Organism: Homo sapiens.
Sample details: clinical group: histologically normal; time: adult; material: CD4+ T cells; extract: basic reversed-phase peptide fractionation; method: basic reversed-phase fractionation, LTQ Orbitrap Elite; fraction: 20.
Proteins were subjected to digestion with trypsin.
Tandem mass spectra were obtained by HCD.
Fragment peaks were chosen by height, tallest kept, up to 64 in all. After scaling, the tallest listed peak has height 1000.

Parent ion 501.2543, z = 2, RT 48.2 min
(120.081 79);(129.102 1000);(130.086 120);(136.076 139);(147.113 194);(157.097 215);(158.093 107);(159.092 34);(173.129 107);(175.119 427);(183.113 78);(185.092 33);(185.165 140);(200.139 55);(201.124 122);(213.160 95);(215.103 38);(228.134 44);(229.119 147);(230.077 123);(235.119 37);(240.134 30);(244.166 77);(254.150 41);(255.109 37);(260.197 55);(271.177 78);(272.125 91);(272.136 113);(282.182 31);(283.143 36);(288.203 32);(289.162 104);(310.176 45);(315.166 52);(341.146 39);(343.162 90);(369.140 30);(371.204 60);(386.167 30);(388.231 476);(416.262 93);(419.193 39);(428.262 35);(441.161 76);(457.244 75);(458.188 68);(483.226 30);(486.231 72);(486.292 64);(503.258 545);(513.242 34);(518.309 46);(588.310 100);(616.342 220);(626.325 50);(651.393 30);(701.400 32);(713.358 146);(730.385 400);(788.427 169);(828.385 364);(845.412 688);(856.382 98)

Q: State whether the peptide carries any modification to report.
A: Yes: carbamylation on the N-terminus.

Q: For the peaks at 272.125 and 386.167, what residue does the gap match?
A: Observed 114.042, residue mass 114.043, matched to asparagine (N).

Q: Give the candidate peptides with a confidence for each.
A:
* [+43.0058]-IDNLDVNR - secure

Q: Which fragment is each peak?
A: 175.119: y1 +R, 289.162: y2 +N, 388.231: y3 +V, 503.258: y4 +D, 616.342: y5 +L, 730.385: y6 +N, 845.412: y7 +D, 157.097: b1 +[+43.0058]-I, 272.125: b2 +D, 386.167: b3 +N, 158.093: y1-NH3, 272.136: y2-NH3, 371.204: y3-NH3, 486.231: y4-NH3, 828.385: y7-NH3, 369.140: b3-NH3, 129.102: a1, 200.139: int NL-CO, 201.124: int LD-CO, 215.103: int DV, 228.134: int NL, 229.119: int LD, 230.077: int DN, 343.162: int DNL, 458.188: int DNLD

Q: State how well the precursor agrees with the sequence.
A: Since the calculated m/z is 501.2542, the error works out to +0.3 ppm.

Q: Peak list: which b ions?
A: b1, b2 and b3.

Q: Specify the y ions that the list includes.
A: y1, y2, y3, y4, y5, y6 and y7.

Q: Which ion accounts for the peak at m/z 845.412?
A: m/z 845.412 is labelled y7, which refers to the last 7 residues (DNLDVNR), charge 1+.